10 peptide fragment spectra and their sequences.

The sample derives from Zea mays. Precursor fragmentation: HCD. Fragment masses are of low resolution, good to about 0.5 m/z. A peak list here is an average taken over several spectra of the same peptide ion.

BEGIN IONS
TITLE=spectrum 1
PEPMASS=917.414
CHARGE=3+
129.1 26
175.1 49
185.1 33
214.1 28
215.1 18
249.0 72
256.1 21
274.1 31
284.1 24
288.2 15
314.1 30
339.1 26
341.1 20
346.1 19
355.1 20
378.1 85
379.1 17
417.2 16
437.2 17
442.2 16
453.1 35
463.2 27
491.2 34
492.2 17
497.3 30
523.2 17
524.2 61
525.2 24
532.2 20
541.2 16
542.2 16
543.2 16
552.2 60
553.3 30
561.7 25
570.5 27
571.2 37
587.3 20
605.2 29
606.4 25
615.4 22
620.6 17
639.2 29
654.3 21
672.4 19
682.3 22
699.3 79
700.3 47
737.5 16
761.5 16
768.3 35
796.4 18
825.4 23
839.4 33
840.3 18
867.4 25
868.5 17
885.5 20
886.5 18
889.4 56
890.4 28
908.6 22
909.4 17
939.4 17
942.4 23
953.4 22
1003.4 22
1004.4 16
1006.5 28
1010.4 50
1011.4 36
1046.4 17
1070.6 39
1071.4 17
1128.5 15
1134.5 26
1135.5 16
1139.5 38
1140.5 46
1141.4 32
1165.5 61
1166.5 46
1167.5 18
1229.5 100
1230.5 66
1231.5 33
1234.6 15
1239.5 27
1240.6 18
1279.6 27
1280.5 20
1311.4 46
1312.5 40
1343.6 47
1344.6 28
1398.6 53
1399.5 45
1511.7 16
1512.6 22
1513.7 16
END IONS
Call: SNHNVFPASEGVLSGDEGNAEDSYVR, very strong, 99%
PTMs: none
Elemental formula: C115H172N34O45
Marked peaks:
b6: 699.3
y4: 524.2
b5: 552.2
y13: 1398.6
y9: 1010.4
y1: 175.1
b6 13C: 700.3
b11: 1140.5
y12: 1311.4
y13 13C: 1399.5
y12 13C: 1312.5
y10: 1139.5
b11^2: 571.2
y9 13C: 1011.4
b4: 453.1
y6: 768.3
y7: 839.4
b11 13C: 1141.4
y2: 274.1
y5: 639.2
b25-18^2: 1279.6
b12: 1239.5
b3: 339.1
b8: 867.4
y4 13C: 525.2
y16-18^2: 825.4
y18^2: 942.4
b6-17: 682.3
y8: 953.4
y2-18: 256.1
b12 13C: 1240.6
b7: 796.4
y7 13C: 840.3
b8 13C: 868.5
y3: 437.2
y14: 1511.7

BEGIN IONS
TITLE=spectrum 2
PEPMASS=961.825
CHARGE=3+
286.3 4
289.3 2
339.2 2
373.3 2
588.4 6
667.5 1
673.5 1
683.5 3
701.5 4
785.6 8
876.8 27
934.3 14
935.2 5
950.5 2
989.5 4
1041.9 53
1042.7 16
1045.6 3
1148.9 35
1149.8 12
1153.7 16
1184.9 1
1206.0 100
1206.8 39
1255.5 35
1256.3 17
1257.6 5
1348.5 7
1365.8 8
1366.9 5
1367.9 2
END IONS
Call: STWVNLTSQDTERPDLANAPVVVTGGR, strong, 90%
PTMs: none
Elemental formula: C123H199N37O43
Marked peaks:
y23^2: 1206.0
y20^2: 1041.9
y24^2: 1255.5
y22^2 or b21^2: 1148.9
y17^2: 876.8
y12: 1153.7
y18^2: 934.3
b7-17: 785.6
y14: 1365.8
y25^2: 1348.5
y14 13C: 1366.9
b6: 701.5
y3: 289.3

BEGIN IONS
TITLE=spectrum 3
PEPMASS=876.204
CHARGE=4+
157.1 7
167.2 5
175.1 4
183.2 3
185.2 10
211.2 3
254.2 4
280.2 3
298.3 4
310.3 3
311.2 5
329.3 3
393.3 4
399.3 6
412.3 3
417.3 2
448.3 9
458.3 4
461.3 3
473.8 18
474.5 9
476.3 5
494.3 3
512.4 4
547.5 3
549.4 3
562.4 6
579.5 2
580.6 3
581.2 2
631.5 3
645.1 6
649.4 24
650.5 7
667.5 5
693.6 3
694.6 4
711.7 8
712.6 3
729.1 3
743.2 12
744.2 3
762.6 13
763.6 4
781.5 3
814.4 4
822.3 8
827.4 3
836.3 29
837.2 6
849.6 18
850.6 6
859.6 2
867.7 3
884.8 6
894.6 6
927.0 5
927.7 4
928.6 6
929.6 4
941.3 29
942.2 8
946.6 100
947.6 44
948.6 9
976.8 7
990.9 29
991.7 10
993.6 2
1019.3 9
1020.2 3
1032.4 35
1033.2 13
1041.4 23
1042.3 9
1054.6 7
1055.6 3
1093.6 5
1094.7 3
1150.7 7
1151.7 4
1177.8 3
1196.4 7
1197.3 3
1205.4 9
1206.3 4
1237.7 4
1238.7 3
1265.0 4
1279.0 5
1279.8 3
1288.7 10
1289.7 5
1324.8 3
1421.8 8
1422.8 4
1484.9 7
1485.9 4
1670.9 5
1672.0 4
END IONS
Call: TTLTIHNLC(cam)PHPVWPLVTPSSGFPSISTNTAR, very strong, 99%
PTMs: carbamidomethylation on C9
Elemental formula: C157H245N43O46S
Marked peaks:
y9: 946.6
y9 13C: 947.6
b18-18^2: 1032.4
b14^2: 836.3
b17^2: 990.9
b16^2: 941.3
y6: 649.4
b18^2: 1041.4
y9^2: 473.8
y8: 849.6
y7: 762.6
b13^2: 743.2
b11: 1288.7
b2-18: 185.2
b22^2: 1205.4
y14^2: 711.7
y14: 1421.8
y11: 1150.7
b13: 1484.9
b9: 1054.6
y6 13C: 650.5
y8 13C: 850.6
y9-18: 928.6
y5: 562.4
b8: 894.6
b4-18: 399.3
y10: 1093.6
b14: 1670.9
b11 13C: 1289.7
b6: 667.5
y12: 1237.7
b14 13C: 1672.0
y14 13C: 1422.8
b13 13C: 1485.9
b5-18: 512.4
b3-18: 298.3
y3-18: 329.3
y13: 1324.8
y10 13C: 1094.7
y12 13C: 1238.7
b9 13C: 1055.6
b7: 781.5
y4: 461.3
y6-18: 631.5
b4: 417.3

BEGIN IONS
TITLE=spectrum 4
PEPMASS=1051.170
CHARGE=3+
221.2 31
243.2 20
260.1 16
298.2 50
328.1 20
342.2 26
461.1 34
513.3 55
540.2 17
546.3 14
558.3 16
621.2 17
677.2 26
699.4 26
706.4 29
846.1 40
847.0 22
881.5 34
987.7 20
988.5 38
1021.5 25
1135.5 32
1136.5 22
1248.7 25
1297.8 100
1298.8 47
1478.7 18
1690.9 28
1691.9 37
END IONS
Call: VIETDPAEYC(cam)IVAPDTEIFC(cam)EGEPIKR, strong, 90%
PTMs: carbamidomethylation on C10 and carbamidomethylation on C20
Elemental formula: C138H215N33O47S2
Marked peaks:
y22^2: 1297.8
y4: 513.3
y14^2: 846.1
y8: 988.5
y15^2: 881.5
y9: 1135.5
y14: 1690.9
b3: 342.2
y6: 699.4
y10: 1248.7
y9 13C: 1136.5
y17^2: 987.7
b6^2: 328.1
y12: 1478.7
b5-18: 540.2
y16^3: 621.2
b5: 558.3

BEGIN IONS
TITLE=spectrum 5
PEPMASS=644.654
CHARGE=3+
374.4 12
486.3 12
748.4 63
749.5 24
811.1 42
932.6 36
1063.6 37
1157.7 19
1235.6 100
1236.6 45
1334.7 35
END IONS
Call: VIVSGAAVGDMALHFC(cam)ER, strong, 90%
PTMs: carbamidomethylation on C16
Elemental formula: C83H134N24O25S2
Marked peaks:
y10: 1235.6
y5: 748.4
y10 13C: 1236.6
y15^2: 811.1
y8: 1063.6
y7: 932.6
y11: 1334.7
y5 13C: 749.5

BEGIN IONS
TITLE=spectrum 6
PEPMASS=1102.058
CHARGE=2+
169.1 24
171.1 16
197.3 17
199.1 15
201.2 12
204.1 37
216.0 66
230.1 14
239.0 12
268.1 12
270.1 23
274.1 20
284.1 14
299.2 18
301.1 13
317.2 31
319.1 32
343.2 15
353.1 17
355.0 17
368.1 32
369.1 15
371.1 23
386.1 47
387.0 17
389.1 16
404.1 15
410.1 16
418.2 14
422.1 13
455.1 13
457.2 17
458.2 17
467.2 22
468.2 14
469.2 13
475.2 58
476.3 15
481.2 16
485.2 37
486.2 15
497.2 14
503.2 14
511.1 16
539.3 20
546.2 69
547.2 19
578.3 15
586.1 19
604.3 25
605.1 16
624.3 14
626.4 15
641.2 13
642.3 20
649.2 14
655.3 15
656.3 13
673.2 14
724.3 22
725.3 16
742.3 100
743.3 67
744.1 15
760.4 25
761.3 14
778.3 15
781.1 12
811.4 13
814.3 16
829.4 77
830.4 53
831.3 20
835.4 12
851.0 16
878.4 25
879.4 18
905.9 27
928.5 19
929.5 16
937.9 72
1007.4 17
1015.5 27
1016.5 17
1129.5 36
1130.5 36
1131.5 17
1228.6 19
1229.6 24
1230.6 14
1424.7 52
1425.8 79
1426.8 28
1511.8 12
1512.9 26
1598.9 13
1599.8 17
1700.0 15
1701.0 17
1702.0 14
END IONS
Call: SQTSVTSSPVVN(deam)SVSPVAGVDGK, very strong, 99%
PTMs: deamidation on N12
Elemental formula: C92H155N25O37
Marked peaks:
y8: 742.3
y15: 1425.8
y9: 829.4
y6: 546.2
b2: 216.0
y5: 475.2
y9 13C: 830.4
b4-18: 386.1
y2: 204.1
b5-18: 485.2
y12: 1130.5
y3: 319.1
b3: 317.2
y15 13C: 1426.8
y11: 1015.5
y16: 1512.9
b6: 604.3
b8-18: 760.4
y13: 1229.6
y8-18: 724.3
y6 13C: 547.2
b6-18: 586.1
y10: 928.5
b3-18: 299.2
y12 13C: 1131.5
y5-17: 458.2
y11 13C: 1016.5
y17: 1599.8
y5-18: 457.2
y18^2: 851.0
b4: 404.1
b8: 778.3
b2-17: 199.1
y5 13C: 476.3
y4: 418.2
b5: 503.2
b7-18: 673.2
y13 13C: 1230.6
y3-18: 301.1
y9-18: 811.4

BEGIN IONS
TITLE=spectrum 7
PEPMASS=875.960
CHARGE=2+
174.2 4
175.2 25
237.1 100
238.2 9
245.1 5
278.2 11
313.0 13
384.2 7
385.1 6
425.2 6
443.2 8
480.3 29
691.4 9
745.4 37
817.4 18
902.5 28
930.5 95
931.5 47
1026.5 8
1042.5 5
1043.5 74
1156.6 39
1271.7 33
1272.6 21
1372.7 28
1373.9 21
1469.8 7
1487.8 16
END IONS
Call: TYNTDLLNAAWSLLR, very strong, 99%
PTMs: none
Elemental formula: C79H123N21O24
Marked peaks:
a2: 237.1
y8: 930.5
y9: 1043.5
y8 13C: 931.5
y10: 1156.6
y6: 745.4
y11: 1271.7
b4: 480.3
y12: 1372.7
y1: 175.2
y11 13C: 1272.6
y12 13C: 1373.9
b6-17: 691.4
y9-17: 1026.5
y13-17: 1469.8
y3-17: 384.2

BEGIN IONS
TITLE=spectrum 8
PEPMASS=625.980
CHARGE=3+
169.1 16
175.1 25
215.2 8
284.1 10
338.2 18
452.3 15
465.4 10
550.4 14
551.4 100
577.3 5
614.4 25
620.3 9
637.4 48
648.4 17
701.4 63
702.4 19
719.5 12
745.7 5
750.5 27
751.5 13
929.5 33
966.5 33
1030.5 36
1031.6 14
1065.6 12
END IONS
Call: VHTAAAPVVTDLSEM(ox)YR, very strong, 99%
PTMs: oxidation on M15
Elemental formula: C81H130N22O27S
Marked peaks:
b6: 551.4
y5: 701.4
y8: 1030.5
y7: 929.5
y4: 614.4
y1: 175.1
y5 13C: 702.4
y2 or b3: 338.2
b7: 648.4
a5: 452.3
y8 13C: 1031.6
a8: 719.5
y7^2 or b10-18^2: 465.4

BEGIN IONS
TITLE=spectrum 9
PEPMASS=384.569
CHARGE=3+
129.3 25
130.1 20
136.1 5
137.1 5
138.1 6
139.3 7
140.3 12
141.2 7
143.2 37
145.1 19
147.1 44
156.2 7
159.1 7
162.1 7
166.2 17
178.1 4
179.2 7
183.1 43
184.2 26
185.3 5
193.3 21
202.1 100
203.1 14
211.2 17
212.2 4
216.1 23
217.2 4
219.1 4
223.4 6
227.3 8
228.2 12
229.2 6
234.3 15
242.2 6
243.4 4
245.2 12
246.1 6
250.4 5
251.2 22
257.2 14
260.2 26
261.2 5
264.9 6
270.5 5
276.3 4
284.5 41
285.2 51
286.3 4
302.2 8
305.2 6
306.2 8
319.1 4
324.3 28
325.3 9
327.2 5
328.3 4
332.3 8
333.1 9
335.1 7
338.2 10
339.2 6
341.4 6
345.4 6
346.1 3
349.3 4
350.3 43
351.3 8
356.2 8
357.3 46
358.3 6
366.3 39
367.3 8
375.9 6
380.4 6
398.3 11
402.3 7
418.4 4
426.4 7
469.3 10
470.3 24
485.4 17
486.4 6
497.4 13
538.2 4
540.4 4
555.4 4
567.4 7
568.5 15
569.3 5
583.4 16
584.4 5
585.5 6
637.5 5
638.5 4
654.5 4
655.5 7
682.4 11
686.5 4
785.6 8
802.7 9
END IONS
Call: VIHFANLPLK, very strong, 99%
PTMs: none
Elemental formula: C56H90N14O12
Marked peaks:
y3: 357.3
y1: 147.1
b3: 350.3
y2: 260.2
y4: 470.3
b4: 497.4
b6: 682.4
b7^2: 398.3
a4: 469.3
b3 13C: 351.3
y6: 655.5
y3 13C: 358.3

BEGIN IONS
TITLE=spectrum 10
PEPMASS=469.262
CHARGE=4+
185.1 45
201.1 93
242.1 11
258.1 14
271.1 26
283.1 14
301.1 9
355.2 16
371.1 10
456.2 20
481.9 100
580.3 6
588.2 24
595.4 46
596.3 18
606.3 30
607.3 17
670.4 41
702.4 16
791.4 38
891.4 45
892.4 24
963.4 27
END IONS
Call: SLSLVNAGGIATAIQHHGK, strong, 90%
PTMs: none
Elemental formula: C81H136N26O25
Marked peaks:
y9^2: 481.9
b2: 201.1
y12^2: 595.4
y8: 891.4
y5: 606.3
y8 13C: 892.4
y5-18: 588.2
y6-17: 702.4